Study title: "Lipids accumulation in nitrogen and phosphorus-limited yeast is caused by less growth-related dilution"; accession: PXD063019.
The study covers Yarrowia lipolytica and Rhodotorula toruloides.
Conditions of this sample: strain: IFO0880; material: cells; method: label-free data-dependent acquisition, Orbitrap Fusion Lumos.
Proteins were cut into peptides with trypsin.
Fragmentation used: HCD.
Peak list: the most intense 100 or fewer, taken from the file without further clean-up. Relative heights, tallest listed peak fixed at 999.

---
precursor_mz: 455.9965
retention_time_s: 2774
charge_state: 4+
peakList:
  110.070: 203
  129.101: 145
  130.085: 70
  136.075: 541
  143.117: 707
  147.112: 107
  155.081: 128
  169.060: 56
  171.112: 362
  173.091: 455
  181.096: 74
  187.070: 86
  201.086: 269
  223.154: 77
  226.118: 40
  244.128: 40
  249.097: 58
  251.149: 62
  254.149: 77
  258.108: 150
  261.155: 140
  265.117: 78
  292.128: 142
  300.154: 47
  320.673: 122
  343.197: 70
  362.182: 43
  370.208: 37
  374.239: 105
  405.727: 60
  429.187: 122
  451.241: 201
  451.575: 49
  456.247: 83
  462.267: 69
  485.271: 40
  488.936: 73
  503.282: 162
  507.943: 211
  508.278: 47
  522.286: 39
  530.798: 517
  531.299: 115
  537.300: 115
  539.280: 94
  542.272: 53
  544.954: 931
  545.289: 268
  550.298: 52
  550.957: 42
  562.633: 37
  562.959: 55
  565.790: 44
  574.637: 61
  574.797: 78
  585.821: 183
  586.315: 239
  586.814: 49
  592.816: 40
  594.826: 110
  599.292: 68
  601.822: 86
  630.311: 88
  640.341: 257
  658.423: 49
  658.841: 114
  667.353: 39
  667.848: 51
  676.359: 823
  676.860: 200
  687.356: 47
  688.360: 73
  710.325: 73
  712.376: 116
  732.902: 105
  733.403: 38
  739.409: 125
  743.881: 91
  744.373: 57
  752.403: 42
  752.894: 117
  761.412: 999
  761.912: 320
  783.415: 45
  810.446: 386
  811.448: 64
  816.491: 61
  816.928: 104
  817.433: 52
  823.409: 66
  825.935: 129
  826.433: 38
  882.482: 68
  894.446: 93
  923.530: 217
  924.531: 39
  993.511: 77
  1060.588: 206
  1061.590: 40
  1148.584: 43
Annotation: 147.112 [y1 +K]; 261.155 [y2 +N]; 374.239 [y3 +L]; 503.282 [y4 +E]; 640.341 [y5 +H]; 320.673 [y5++]; 739.409 [y6 +V]; 370.208 [y6++]; 810.446 [y7 +A]; 405.727 [y7++]; 923.530 [y8 +I]; 462.267 [y8++]; 1060.588 [y9 +H]; 530.798 [y9++]; 594.826 [y10++ +Q]; 676.359 [y11++ +Y]; 451.241 [y11+++]; 732.902 [y12++ +I]; 488.936 [y12+++]; 761.412 [y13++ +G]; 507.943 [y13+++]; 825.935 [y14++ +E]; 550.957 [y14+++]; 574.637 [y15+++ +A]; 171.112 [b2 +VA]; 300.154 [b3 +E]; 129.101 [y1-H2O]; 130.085 [y1-NH3]; 244.128 [y2-NH3]; 485.271 [y4-H2O]; 522.286 [y9-NH3++]; 585.821 [y10-H2O++]; 586.315 [y10-NH3++]; 667.353 [y11-H2O++]; 667.848 [y11-NH3++]; 752.403 [y13-H2O++]; 752.894 [y13-NH3++]; 816.928 [y14-H2O++]; 993.511 [b9-H2O]; 143.117 [a2]; 169.060 [int EG-H2O]; 173.091 [int AE-CO]; 187.070 [int EG]; 201.086 [int AE]; 223.154 [int HI-CO]; 251.149 [int HI]; 258.108 [int AEG]; 292.128 [int YQ]; 429.187 [int YQH]; 542.272 [int IYQH]; 110.070 [Imm-H]; 136.075 [Imm-Y]; 451.575 [y11+++ iso1]; 508.278 [y13+++ iso1]; 531.299 [y9++ iso1]; 586.814 [y10-NH3++ iso1]; 676.860 [y11++ iso1]; 733.403 [y12++ iso1]; 761.912 [y13++ iso1]; 811.448 [y7 iso1]; 817.433 [y14-H2O++ iso1]; 826.433 [y14++ iso1]; 924.531 [y8 iso1]; 1061.590 [y9 iso1]
Call: VAEGIYQHIAVHELNK
Probability: 99%
Also possible: none
Theoretical neutral mass: 1819.9581 Da
Precursor mass error: -0.7 ppm
Intensity explained: 75%
Backbone bonds with an ion: 15 of 15
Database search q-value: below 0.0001
Residues the ladder does not order: none